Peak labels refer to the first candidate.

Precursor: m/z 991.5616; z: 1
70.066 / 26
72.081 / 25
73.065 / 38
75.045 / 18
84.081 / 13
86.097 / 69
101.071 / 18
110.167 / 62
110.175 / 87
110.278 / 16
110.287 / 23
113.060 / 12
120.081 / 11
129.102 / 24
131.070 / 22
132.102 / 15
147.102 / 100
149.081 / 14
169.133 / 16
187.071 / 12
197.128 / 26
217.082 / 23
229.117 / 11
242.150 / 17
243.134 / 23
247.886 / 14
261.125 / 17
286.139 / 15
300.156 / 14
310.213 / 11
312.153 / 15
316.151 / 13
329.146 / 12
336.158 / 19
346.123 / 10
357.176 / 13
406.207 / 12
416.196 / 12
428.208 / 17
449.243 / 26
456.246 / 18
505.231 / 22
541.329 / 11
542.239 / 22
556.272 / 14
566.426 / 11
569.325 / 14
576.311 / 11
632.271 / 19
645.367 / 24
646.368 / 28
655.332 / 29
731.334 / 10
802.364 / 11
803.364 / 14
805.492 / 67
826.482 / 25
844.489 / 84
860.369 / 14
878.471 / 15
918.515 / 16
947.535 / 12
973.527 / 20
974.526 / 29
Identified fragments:
y7	805.49
b2 +GE	187.07
b3 +V	286.14
b5 +LG	456.25
b6 +I	569.33
b8 +TR	826.48
y5-17	576.31
precursor-17	974.53
immonium V	72.08
immonium L/I	86.10
immonium F	120.08
Sequence: GEVLGITRF (high, 98%)
Molecular formula: C45H74N12O13
Share of listed intensity explained: 20%
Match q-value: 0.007
Protein: DNA-directed RNA polymerase III subunit RPC1 (POLR3A, O14802)
Location: 1298-1306
Precursor neutral mass: 990.554 Da
Residues whose order the peaks leave open: G1-E2, L4-G5, T7-R8

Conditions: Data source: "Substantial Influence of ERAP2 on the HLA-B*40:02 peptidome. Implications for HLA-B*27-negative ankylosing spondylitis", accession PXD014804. Sample from Homo sapiens. Recorded for this sample: strain: HMy2.C1R transfected with HLA-B*40:02; material: B lymphoblastoid cells; extract: HLA class I-bound peptides (W6/32 immunoaffinity, acid elution). Protease treatment was omitted before the peptides were measured. Mass spectrometer: Q Exactive. Fragmentation method: HCD.